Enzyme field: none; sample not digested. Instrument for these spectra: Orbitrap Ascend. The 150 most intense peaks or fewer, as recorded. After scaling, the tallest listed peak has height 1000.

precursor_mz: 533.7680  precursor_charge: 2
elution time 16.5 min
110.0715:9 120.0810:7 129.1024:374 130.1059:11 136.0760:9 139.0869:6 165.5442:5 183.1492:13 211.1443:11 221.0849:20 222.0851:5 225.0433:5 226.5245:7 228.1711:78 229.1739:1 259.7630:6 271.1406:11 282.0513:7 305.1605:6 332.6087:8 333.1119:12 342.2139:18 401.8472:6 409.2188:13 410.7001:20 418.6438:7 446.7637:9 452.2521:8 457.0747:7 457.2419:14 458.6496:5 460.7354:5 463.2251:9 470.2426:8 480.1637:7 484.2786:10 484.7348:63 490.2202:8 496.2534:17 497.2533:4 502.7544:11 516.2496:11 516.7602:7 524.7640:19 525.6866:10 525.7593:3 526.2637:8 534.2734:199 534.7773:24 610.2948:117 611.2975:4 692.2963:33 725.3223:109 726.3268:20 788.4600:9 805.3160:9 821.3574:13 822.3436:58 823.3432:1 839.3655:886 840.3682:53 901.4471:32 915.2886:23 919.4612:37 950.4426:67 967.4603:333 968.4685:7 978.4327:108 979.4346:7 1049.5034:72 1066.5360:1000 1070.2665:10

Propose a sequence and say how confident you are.
VKNDNSSRF
Probability correct: 99%

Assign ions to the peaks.
imm F 120.0810
b2-NH3 211.1443
b2 228.1711
b2 isotope 229.1739
y2-NH3 305.1605
b3 342.2139
y3 409.2188
b4 457.2419
y4 496.2534
y4 isotope 497.2533
precursor-H2O 2+ 524.7640
y5 610.2948
y5 isotope 611.2975
y6 725.3223
y6 isotope 726.3268
y7-H2O 821.3574
y7-NH3 822.3436
y7-NH3 isotope 823.3432
y7 839.3655
y7 isotope 840.3682
b8 901.4471
y8-NH3 950.4426
y8 967.4603
y8 isotope 968.4685
precursor 1066.5360

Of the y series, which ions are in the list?
y3, y4, y5, y6, y7 and y8.